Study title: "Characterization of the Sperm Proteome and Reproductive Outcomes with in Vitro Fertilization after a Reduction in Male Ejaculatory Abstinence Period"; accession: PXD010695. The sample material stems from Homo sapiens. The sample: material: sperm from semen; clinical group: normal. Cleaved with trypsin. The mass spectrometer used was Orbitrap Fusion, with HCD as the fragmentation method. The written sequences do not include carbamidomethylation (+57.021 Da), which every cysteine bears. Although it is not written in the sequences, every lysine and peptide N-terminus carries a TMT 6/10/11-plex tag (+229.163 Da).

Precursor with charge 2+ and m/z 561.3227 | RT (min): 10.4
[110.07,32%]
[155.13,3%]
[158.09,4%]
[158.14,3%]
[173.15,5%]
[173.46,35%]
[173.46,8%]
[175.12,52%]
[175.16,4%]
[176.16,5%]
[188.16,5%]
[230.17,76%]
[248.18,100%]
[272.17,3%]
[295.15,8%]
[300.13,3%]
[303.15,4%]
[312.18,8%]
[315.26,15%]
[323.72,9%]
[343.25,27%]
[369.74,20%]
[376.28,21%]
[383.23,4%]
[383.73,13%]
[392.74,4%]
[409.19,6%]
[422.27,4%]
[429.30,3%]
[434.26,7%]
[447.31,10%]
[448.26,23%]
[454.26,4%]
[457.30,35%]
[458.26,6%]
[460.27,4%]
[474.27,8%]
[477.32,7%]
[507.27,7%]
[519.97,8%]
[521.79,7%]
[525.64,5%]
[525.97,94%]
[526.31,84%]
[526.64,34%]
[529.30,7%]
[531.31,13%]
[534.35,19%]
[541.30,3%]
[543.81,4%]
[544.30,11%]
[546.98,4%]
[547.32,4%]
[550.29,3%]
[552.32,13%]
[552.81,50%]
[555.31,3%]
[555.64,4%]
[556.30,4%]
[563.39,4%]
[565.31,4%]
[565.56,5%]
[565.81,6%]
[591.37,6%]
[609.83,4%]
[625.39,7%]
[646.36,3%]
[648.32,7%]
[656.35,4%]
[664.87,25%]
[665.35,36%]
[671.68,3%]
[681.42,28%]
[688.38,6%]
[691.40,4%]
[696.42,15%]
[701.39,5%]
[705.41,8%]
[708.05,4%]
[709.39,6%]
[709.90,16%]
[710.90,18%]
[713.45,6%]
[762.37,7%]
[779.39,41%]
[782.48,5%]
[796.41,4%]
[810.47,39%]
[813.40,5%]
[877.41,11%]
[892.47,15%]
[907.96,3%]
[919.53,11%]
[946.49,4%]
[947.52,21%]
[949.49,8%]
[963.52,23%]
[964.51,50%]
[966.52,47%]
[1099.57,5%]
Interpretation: LNPAANHR
Assignment confidence: firm, 98%
Could also be: none in contention
PTMs: only the fixed ones; Calculated monoisotopic mass: 1120.6304 Da; Error: +0.4 ppm; From protein: Glycerophosphodiester phosphodiesterase 1 (GDE1, Q9NZC3); Protein positions: 137-144; Measured neutral mass: 1120.631 Da
Peaks accounted for: 110.07 Imm-H, 158.09 y1-NH3, 175.12 y1, 230.17 whole tag, 295.15 y2-NH3, 312.18 y2, 315.26 a1, 343.25 b1, 409.19 y3-NH3, 429.30 a2, 457.30 b2, 474.27 b7^2, 552.32 precursor-H2O^2, 552.81 precursor-NH3^2, 625.39 b4, 648.32 y6-NH3, 665.35 y6, 696.42 b5, 762.37 y7-NH3, 779.39 y7, 782.48 a6, 810.47 b6, 919.53 a7, 947.52 b7